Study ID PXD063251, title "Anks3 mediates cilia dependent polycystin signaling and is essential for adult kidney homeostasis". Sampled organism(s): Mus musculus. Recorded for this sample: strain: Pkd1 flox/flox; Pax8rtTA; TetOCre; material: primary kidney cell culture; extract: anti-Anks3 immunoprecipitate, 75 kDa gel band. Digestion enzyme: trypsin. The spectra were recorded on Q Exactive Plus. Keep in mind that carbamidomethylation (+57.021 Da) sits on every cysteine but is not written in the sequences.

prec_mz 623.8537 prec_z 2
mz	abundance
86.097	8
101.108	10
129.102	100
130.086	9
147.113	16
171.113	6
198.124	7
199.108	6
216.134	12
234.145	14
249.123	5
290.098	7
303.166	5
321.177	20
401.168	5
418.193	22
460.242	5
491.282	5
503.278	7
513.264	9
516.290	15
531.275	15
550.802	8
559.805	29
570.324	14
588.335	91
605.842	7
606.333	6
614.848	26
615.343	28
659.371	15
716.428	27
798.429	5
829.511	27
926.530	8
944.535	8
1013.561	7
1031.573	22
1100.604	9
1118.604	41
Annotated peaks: 147.113 y1 +K; 234.145 y2 +S; 321.177 y3 +S; 491.282 y5 +GL; 588.335 y6 +P; 716.428 y7 +K; 829.511 y8 +I; 944.535 y9 +D; 1031.573 y10 +S; 516.290 y10(2+); 1118.604 y11 +S; 559.805 y11(2+); 216.134 b2 +KS; 303.166 b3 +S; 418.193 b4 +D; 531.275 b5 +I; 659.371 b6 +K; 926.530 b9 +PGL; 1013.561 b10 +S; 550.802 b11(2+) +S; 129.102 y1-18; 130.086 y1-17; 570.324 y6-18; 198.124 b2-18; 199.108 b2-17; 401.168 b4-17; 513.264 b5-18; 101.108 a1; 503.278 a5; 614.848 p-18(2+); 615.343 p-17(2+); 171.113 int. GL; 290.098 int. SSD; 86.097 imm L/I
Candidate: KSSDIKPGLSSK
Assignment confidence: 99%
Mods: none | Molecular formula: C53H95N15O19 | Calculated mass: 1245.6929 Da | Precursor error: -0.0 ppm | Explained intensity: 95% | Cleavages seen: 10 of 11 | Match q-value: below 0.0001 | From protein: FMR1-interacting protein NUFIP2 (Nufip2, Q5F2E7) | Residues: 302-313 | Precursor neutral mass: 1245.693 Da